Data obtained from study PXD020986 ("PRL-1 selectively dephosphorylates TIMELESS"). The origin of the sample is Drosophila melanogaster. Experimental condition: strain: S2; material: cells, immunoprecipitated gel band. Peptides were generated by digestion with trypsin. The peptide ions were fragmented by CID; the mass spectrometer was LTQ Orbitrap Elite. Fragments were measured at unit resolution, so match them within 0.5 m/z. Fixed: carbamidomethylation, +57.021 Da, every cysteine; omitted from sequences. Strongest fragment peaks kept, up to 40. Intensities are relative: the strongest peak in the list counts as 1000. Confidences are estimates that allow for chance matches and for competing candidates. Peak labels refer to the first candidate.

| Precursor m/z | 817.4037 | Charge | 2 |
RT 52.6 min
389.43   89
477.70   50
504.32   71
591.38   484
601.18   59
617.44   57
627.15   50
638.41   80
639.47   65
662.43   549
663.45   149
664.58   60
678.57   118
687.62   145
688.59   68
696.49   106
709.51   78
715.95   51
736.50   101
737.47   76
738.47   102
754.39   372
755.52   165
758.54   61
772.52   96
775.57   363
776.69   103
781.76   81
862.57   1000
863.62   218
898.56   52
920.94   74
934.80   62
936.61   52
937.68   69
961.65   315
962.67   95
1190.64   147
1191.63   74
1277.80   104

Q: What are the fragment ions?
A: 389.43 is y3+ | 504.32 is y4+ | 591.38 is y5+ | 662.43 is y6+ | 663.45 is y6+ isotope | 687.62 is y13-H2O++ | 696.49 is y13++ | 754.39 is b7-H2O+ | 755.52 is b7-H2O+ isotope | 758.54 is y7-NH3+ | 772.52 is b7+ | 775.57 is y7+ | 776.69 is y7+ isotope | 862.57 is y8+ | 863.62 is y8+ isotope | 961.65 is y9+ | 962.67 is y9+ isotope | 1190.64 is y11+ | 1191.63 is y11+ isotope | 1277.80 is y12+

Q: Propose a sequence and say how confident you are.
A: ELNSDNVSLASDLTR, high, 99%

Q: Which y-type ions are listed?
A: y3, y4, y5, y6, y7, y8, y9, y11, y12 and y13.

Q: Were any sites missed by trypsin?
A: None.

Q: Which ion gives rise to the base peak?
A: The ion observed at m/z 862.57 is y8+. It represents the last 8 residues (SLASDLTR), charge 1+.

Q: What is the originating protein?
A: Protein timeless (tim, P49021), residues 1363 to 1377.